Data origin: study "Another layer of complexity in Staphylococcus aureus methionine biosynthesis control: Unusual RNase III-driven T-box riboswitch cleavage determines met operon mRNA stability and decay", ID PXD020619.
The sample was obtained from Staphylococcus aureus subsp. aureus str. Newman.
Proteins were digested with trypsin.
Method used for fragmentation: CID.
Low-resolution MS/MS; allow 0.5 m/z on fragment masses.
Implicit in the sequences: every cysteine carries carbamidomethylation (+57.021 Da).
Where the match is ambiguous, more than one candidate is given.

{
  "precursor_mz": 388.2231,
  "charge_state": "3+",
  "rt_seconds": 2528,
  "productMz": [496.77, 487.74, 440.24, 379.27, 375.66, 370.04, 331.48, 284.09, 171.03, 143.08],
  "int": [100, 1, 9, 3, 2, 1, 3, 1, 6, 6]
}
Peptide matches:
1. GLLEVDK[+8.0142]QSR[+10.0083] | probable
Elemental formula: C36[13C]12H85N9[15N]6O17 | Bonds covered: 3 of 9 | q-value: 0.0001
Annotated peaks: y8++ = 496.77; y7++ = 440.24; a2 = 143.08; b2 = 171.03; y8+++ = 331.48; y6++ = 375.66